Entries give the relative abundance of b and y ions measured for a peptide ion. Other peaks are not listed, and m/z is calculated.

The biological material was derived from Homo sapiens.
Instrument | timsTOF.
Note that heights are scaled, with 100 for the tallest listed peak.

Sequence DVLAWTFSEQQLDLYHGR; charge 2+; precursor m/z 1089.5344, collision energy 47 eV
(328.187, 64) b3
(532.263, 100) y4
(585.303, 84) b5
(645.347, 29) y5
(833.419, 42) b7
(1129.575, 38) y9

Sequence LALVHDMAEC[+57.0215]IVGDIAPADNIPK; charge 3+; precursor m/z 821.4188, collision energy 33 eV
(244.166, 42) y2
(377.708, 93) y7^2
(397.281, 37) b4
(413.227, 52) y8^2
(469.769, 57) y9^2
(490.747, 41) b9^2
(534.340, 27) b5
(555.793, 38) y11^2
(570.762, 63) b10^2
(605.327, 73) y12^2
(627.305, 89) b11^2
(649.367, 22) b6
(657.357, 23) y6
(661.869, 58) y13^2
(676.839, 35) b12^2
(705.349, 51) b13^2
(741.885, 49) y14^2
(754.409, 83) y7
(762.863, 62) b14^2
(780.407, 22) b7
(806.406, 56) y15^2
(819.405, 55) b15^2
(825.446, 73) y8
(841.925, 52) y16^2
(851.444, 100) b8
(854.923, 58) b16^2
(907.445, 47) y17^2
(938.531, 19) y9
(980.487, 38) b9
(1053.557, 31) y10
(1110.045, 22) b21^2
(1110.579, 44) y11
(1140.518, 27) b10
(1209.647, 33) y12
(1253.602, 25) b11
(1352.670, 63) b12
(1524.719, 21) b14
(1637.803, 14) b15

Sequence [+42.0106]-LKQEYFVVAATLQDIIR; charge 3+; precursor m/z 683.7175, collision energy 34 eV
(288.203, 61) y2
(401.287, 62) y3
(426.219, 100) b6^2
(516.314, 64) y4
(644.373, 47) y5
(704.361, 38) b5
(757.457, 34) y6
(851.430, 90) b6
(858.504, 83) y7
(929.541, 22) y8
(950.498, 25) b7
(1000.579, 32) y9
(1099.647, 16) y10

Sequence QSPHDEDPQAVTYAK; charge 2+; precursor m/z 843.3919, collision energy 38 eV
(381.213, 70) y3
(482.261, 67) y4
(565.237, 100) b5
(581.329, 69) y5
(652.366, 41) y6
(877.478, 63) y8
(992.505, 33) y9
(1105.454, 45) b10

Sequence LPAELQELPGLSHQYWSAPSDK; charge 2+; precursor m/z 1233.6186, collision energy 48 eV
(411.224, 47) b4
(446.225, 92) y4
(781.409, 83) b7
(894.493, 49) b8
(953.436, 97) y8
(1081.495, 100) y9

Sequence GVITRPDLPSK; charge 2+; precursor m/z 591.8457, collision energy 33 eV
(234.145, 52) y2
(331.198, 27) y3
(444.282, 32) y4
(527.330, 100) b5
(624.383, 40) b6
(656.361, 17) y6
(739.410, 60) b7
(812.462, 17) y7
(852.494, 63) b8
(913.510, 21) y8
(1026.594, 24) y9

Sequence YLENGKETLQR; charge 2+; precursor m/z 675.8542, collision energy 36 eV
(277.155, 25) b2
(406.197, 48) b3
(416.262, 36) y3
(517.309, 20) y4
(520.240, 41) b4
(577.262, 39) b5
(646.352, 100) y5
(705.357, 35) b6
(774.447, 27) y6
(831.468, 27) y7
(834.399, 11) b7
(935.447, 29) b8
(945.511, 72) y8
(1048.531, 30) b9
(1074.554, 36) y9
(1176.589, 23) b10
(1187.638, 23) y10

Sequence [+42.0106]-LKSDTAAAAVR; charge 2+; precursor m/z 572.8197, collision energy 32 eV
(284.197, 29) b2
(345.224, 42) y3
(371.229, 28) b3
(416.262, 48) y4
(486.256, 35) b4
(487.299, 28) y5
(558.336, 54) y6
(658.341, 20) b6
(659.383, 20) y7
(729.378, 40) b7
(774.410, 20) y8
(800.415, 21) b8
(861.442, 100) y9
(871.452, 32) b9
(970.520, 27) b10
(989.537, 26) y10

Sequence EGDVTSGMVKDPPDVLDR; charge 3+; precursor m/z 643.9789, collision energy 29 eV
(290.146, 38) y2
(302.098, 34) b3
(357.693, 64) y6^2
(401.167, 44) b4
(403.230, 31) y3
(406.219, 15) y7^2
(502.214, 56) b5
(502.298, 53) y4
(527.780, 50) y9^2
(577.314, 81) y10^2
(608.779, 65) b12^2
(617.325, 67) y5
(642.834, 62) y11^2
(671.345, 71) y12^2
(714.378, 44) y6
(714.861, 93) y13^2
(765.385, 62) y14^2
(777.308, 35) b8
(811.431, 100) y7
(814.919, 49) y15^2
(900.943, 40) y17^2
(926.458, 46) y8
(1054.553, 27) y9
(1119.499, 35) b11

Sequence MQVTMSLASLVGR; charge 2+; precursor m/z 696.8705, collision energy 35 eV
(232.140, 14) y2
(260.106, 50) b2
(359.175, 38) b3
(444.293, 51) y4
(460.222, 12) b4
(531.325, 36) y5
(591.263, 22) b5
(602.362, 42) y6
(678.295, 27) b6
(715.446, 61) y7
(791.379, 49) b7
(802.478, 100) y8
(862.416, 14) b8
(933.519, 50) y9
(949.448, 28) b9
(1034.566, 31) y10
(1133.635, 33) y11

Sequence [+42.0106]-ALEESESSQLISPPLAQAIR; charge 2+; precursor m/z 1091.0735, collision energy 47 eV
(356.182, 38) b3
(359.240, 100) y3
(558.336, 29) y5
(572.256, 32) b5
(768.473, 37) y7
(865.525, 26) y8
(875.363, 57) b8
(952.557, 76) y9
(1003.421, 30) b9
(1065.641, 18) y10
(1116.505, 16) b10
(1178.726, 14) y11
(1229.590, 17) b11
(1306.784, 17) y12
(1316.622, 35) b12
(1393.816, 22) y13

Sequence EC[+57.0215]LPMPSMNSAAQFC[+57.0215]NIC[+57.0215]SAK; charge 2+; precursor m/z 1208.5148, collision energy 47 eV
(403.165, 55) b3
(465.213, 100) y4
(631.258, 34) b5
(692.340, 55) y6
(999.439, 28) y8
(1060.426, 37) b9
(1127.497, 25) y9
(1147.458, 25) b10
(1356.604, 93) y12
(1564.659, 21) b14

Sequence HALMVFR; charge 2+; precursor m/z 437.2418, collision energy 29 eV
(209.103, 21) b2
(322.187, 23) y2
(421.256, 52) y3
(453.228, 24) b4
(552.296, 29) y4
(665.380, 100) y5
(736.417, 57) y6